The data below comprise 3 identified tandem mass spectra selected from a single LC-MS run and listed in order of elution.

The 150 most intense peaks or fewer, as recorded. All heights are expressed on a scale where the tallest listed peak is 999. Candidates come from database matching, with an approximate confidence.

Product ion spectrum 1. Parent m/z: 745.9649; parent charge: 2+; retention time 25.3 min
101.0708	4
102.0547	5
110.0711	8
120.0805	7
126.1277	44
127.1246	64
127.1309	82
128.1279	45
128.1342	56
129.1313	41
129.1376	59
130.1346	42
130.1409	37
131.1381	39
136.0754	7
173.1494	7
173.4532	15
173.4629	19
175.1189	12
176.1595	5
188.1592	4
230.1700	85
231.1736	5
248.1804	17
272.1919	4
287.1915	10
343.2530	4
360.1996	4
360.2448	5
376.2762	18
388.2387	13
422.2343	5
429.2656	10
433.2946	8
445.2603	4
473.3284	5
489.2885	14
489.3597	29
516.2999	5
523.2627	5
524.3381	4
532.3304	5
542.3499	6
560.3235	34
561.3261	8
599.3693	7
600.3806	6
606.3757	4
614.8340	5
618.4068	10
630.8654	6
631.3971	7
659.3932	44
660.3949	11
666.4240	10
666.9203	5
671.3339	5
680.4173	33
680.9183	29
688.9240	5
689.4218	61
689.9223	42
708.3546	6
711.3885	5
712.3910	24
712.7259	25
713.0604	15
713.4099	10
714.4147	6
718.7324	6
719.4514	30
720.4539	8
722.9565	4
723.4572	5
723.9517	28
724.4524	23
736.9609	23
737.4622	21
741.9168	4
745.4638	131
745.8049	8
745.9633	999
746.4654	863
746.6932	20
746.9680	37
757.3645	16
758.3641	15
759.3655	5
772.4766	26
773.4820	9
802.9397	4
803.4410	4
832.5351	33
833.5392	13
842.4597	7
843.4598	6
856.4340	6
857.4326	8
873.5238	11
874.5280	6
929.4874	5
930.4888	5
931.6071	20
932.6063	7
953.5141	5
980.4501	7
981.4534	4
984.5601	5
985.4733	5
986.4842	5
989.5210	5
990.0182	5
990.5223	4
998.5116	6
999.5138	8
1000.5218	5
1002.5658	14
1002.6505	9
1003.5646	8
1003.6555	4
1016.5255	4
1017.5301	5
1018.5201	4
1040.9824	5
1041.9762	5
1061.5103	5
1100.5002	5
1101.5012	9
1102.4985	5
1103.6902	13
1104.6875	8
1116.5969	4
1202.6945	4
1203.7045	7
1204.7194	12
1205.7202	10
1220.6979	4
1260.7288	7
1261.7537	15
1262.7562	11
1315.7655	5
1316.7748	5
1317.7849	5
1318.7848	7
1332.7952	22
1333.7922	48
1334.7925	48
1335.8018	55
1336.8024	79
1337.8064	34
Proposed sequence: (tmt)-GTTAVLTEK(tmt)I
Confidence in the match: almost certain
Close rivals: nothing close
Peak identities:
  102.0547 imm E
  126.1277 reporter ion
  127.1246 reporter ion
  127.1309 reporter ion
  128.1279 reporter ion
  128.1342 reporter ion
  129.1313 reporter ion
  129.1376 reporter ion
  130.1346 reporter ion
  130.1409 reporter ion
  131.1381 reporter ion
  230.1700 tag ion
  231.1736 tag ion 13C
  287.1915 b1
  360.2448 a2
  388.2387 b2
  489.2885 b3
  489.3597 y2
  532.3304 a4
  560.3235 b4
  561.3261 b4 13C
  618.4068 y3
  631.3971 a5
  659.3932 b5
  660.3949 b5 13C
  680.4173 b9^2+
  680.9183 b9^2+ 13C
  719.4514 y4
  720.4539 y4 13C
  736.9609 precursor-H2O^2+
  737.4622 precursor-H2O^2+ 13C
  745.9633 precursor^2+
  746.4654 precursor^2+ 13C
  746.9680 precursor^2+ 13C2
  772.4766 b6
  773.4820 b6 13C
  832.5351 y5
  833.5392 y5 13C
  873.5238 b7
  874.5280 b7 13C
  931.6071 y6
  932.6063 y6 13C
  984.5601 b8-H2O
  1002.5658 b8
  1002.6505 y7
  1003.5646 b8 13C
  1003.6555 y7 13C
  1103.6902 y8
  1104.6875 y8 13C

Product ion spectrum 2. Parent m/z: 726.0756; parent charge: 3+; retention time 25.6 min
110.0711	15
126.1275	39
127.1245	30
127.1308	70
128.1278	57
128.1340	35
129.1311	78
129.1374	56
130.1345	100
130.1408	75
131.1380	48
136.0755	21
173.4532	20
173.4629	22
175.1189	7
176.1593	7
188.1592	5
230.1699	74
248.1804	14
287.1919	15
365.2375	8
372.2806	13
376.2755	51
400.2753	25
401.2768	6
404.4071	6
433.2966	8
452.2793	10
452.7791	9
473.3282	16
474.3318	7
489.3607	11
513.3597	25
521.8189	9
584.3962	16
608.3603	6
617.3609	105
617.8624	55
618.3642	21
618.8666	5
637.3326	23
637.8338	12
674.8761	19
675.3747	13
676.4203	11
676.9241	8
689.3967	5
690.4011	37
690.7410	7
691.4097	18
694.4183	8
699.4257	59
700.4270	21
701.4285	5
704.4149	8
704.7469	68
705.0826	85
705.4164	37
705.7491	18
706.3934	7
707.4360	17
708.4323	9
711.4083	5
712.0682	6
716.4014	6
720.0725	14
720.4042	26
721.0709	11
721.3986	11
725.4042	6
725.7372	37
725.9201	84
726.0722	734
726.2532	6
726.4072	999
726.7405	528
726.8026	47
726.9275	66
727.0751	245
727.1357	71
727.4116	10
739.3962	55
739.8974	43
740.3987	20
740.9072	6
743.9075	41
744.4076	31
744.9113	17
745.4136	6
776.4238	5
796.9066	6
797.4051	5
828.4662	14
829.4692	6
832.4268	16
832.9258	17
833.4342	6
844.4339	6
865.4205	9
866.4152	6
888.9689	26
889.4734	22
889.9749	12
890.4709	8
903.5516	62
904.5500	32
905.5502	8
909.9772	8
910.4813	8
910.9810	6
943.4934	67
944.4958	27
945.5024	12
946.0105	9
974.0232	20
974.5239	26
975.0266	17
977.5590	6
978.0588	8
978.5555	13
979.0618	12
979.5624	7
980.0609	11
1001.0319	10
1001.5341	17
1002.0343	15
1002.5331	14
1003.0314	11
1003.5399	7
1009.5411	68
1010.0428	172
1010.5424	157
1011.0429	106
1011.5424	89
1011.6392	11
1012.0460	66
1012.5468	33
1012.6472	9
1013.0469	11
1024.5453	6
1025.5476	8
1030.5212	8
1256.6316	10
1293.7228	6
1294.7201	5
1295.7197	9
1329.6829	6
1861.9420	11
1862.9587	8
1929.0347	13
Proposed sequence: (tmt)-GILADEDSSRPVW(diox)LK(tmt)
Confidence in the match: highly likely
Close rivals: nothing close
Peak identities:
  126.1275 reporter ion
  127.1245 reporter ion
  127.1308 reporter ion
  128.1278 reporter ion
  128.1340 reporter ion
  129.1311 reporter ion
  129.1374 reporter ion
  130.1345 reporter ion
  130.1408 reporter ion
  131.1380 reporter ion
  230.1699 tag ion
  287.1919 b1
  372.2806 a2
  376.2755 y1
  400.2753 b2
  401.2768 b2 13C
  452.2793 y5^2+
  452.7791 y5^2+ 13C
  489.3607 y2
  513.3597 b3
  521.8189 y6-NH3^2+
  584.3962 b4
  608.3603 y8-H2O^2+
  617.3609 y8^2+
  617.8624 y8^2+ 13C
  618.3642 y8^2+ 13C2
  618.8666 y8^2+ 13C3
  637.3326 b10^2+
  637.8338 b10^2+ 13C
  674.8761 y9^2+
  675.3747 y9^2+ 13C
  690.4011 y3-NH3
  691.4097 y3-NH3 13C
  699.4257 b5
  700.4270 b5 13C
  701.4285 b5 13C2
  720.0725 precursor-H2O^3+
  720.4042 precursor-H2O^3+ 13C
  726.0722 precursor^3+
  726.4072 precursor^3+ 13C
  726.7405 precursor^3+ 13C2
  727.0751 precursor^3+ 13C3
  739.3962 y10^2+
  739.8974 y10^2+ 13C
  740.3987 y10^2+ 13C2
  740.9072 y10^2+ 13C3
  796.9066 y11^2+
  797.4051 y11^2+ 13C
  828.4662 b6
  829.4692 b6 13C
  832.4268 y12^2+
  832.9258 y12^2+ 13C
  833.4342 y12^2+ 13C2
  844.4339 b13^2+
  888.9689 y13^2+
  889.4734 y13^2+ 13C
  889.9749 y13^2+ 13C2
  890.4709 y13^2+ 13C3
  903.5516 y5
  904.5500 y5 13C
  905.5502 y5 13C2
  943.4934 b7
  944.4958 b7 13C
  945.5024 b7 13C2
  1002.5331 a8
  1003.5399 a8 13C
  1030.5212 b8
  1256.6316 b10-NH3

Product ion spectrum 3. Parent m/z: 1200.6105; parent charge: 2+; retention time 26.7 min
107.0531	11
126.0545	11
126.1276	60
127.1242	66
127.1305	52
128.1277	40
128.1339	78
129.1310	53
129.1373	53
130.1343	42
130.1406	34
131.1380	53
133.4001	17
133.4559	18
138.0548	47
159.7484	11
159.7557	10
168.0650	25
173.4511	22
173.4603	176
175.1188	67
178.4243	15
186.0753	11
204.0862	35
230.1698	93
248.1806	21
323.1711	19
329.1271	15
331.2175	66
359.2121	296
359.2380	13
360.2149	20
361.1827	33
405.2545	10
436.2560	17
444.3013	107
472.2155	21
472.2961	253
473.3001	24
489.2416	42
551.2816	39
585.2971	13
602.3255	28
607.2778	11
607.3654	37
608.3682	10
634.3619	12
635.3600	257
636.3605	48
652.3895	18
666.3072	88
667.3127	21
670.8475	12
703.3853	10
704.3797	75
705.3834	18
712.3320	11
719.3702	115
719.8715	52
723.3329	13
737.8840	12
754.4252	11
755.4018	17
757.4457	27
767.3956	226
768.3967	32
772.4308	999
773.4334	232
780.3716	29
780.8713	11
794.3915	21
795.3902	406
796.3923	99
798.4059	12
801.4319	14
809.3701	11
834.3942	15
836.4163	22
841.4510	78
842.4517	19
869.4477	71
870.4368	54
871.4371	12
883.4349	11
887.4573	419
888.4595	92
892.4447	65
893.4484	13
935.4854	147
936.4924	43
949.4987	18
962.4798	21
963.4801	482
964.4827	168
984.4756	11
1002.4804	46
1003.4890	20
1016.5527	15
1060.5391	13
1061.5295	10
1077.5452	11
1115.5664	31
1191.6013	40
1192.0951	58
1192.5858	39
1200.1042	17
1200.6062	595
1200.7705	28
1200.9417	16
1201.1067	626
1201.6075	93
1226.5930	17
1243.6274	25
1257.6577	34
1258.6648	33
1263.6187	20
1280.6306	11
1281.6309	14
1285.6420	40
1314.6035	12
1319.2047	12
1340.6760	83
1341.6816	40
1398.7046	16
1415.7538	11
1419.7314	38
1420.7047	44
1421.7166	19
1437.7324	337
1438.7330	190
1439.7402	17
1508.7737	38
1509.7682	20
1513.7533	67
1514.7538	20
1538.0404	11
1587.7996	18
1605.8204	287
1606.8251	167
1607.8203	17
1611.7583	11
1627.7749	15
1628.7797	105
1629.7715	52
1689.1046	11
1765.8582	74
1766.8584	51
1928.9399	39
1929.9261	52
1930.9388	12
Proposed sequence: (tmt)-EIYC(cam)PAPPQIDN(deam)GIIQGER
Confidence in the match: almost certain
Close rivals: nothing close
Peak identities:
  126.1276 reporter ion
  127.1242 reporter ion
  127.1305 reporter ion
  128.1277 reporter ion
  128.1339 reporter ion
  129.1310 reporter ion
  129.1373 reporter ion
  130.1343 reporter ion
  130.1406 reporter ion
  131.1380 reporter ion
  175.1188 y1
  230.1698 tag ion
  323.1711 PPQ internal
  329.1271 C(cam)PA internal
  331.2175 a1
  359.2121 b1
  360.2149 b1 13C
  361.1827 y3
  436.2560 PPQI internal
  444.3013 a2
  472.2155 y4-NH3
  472.2961 b2
  473.3001 b2 13C
  489.2416 y4
  551.2816 PPQID internal
  585.2971 y5-NH3
  602.3255 y5
  607.3654 a3
  608.3682 a3 13C
  635.3600 b3
  636.3605 b3 13C
  666.3072 PPQIDN(deam) internal
  667.3127 PPQIDN(deam) internal 13C
  670.8475 y12^2+
  719.3702 y13^2+
  719.8715 y13^2+ 13C
  754.4252 y7-H2O
  755.4018 y7-NH3
  767.3956 a4
  768.3967 a4 13C
  772.4308 y7
  773.4334 y7 13C
  795.3902 b4
  796.3923 b4 13C
  869.4477 y8-H2O
  870.4368 y8-NH3
  871.4371 y8-NH3 13C
  883.4349 y16^2+
  887.4573 y8
  888.4595 y8 13C
  892.4447 b5
  893.4484 b5 13C
  935.4854 a6
  936.4924 a6 13C
  963.4801 b6
  964.4827 b6 13C
  984.4756 y9-H2O
  1002.4804 y9
  1003.4890 y9 13C
  1060.5391 b7
  1115.5664 y10
  1191.6013 precursor-H2O^2+
  1192.0951 precursor-H2O^2+ 13C
  1200.6062 precursor^2+
  1201.1067 precursor^2+ 13C
  1201.6075 precursor^2+ 13C2
  1226.5930 y11-NH3
  1243.6274 y11
  1285.6420 b9
  1340.6760 y12
  1341.6816 y12 13C
  1419.7314 y13-H2O
  1420.7047 y13-NH3
  1421.7166 y13-NH3 13C
  1437.7324 y13
  1438.7330 y13 13C
  1439.7402 y13 13C2
  1508.7737 y14
  1509.7682 y14 13C
  1513.7533 b11
  1514.7538 b11 13C
  1587.7996 y15-H2O
  1605.8204 y15
  1606.8251 y15 13C
  1607.8203 y15 13C2
  1611.7583 b12-NH3
  1628.7797 b12
  1629.7715 b12 13C
  1765.8582 y16
  1766.8584 y16 13C

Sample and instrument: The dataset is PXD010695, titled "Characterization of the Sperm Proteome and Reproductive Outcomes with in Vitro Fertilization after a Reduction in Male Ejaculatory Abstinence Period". Organism of origin: Homo sapiens. Sperm proteins digested with trypsin; label-free LC-MS/MS proteomics and analysis of lysine modifications (trimethyl, butyryl, propionyl, malonyl). Recorded for this sample: material: sperm from semen; clinical group: normal. The protease used was trypsin. Fragmentation by HCD; spectra measured on Orbitrap Fusion.